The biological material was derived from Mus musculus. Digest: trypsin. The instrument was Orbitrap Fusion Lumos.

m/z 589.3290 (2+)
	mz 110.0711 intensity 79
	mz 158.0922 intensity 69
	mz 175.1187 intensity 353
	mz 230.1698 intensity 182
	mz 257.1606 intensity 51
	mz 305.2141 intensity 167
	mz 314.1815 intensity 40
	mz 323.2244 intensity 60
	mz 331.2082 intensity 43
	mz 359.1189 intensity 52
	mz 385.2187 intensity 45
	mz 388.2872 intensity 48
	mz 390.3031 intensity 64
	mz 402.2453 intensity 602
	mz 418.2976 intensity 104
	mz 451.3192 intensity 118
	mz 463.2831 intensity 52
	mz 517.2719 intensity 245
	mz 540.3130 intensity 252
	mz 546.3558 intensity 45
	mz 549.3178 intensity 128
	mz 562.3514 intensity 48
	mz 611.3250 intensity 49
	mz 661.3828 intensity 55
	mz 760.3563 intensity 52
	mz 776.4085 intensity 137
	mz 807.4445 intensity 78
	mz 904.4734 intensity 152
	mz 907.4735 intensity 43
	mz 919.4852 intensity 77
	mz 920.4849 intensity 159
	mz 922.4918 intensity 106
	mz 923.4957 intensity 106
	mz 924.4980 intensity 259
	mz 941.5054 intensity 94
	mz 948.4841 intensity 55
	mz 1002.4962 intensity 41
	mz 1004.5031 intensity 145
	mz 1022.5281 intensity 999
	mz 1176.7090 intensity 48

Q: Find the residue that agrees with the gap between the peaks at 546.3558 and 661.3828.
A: The difference is 115.0270, which corresponds to asparagine (N) with deamidation, residue mass 115.0269.

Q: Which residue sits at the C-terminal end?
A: R = arginine.

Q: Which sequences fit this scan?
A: {"(+304.21)-IQN(+0.98)DAGVR": "99%"}

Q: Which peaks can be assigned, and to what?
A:
| m/z | ion |
|---|---|
| 175.1187 | y1+ |
| 331.2082 | y3+ |
| 402.2453 | y4+ |
| 517.2719 | y5+ |
| 760.3563 | y7+ |
| 418.2976 | b1+ |
| 546.3558 | b2+ |
| 661.3828 | b3+ |
| 776.4085 | b4+ |
| 904.4734 | b6+ |
| 158.0922 | y1-NH3+ |
| 257.1606 | y2-NH3+ |
| 314.1815 | y3-NH3+ |
| 385.2187 | y4-NH3+ |
| 390.3031 | a1+ |
| 359.1189 | internal-QN(+0.98)D |
| 305.2141 | intact tag |

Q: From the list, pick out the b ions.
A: b1, b2, b3, b4 and b6.

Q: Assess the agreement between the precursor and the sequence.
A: Theoretical m/z 589.3284; mass error +0.9 ppm.

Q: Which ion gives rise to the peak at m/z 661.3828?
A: mz=661.3828; ion=b3+; description=the first 3 residues (IQN), charge 1+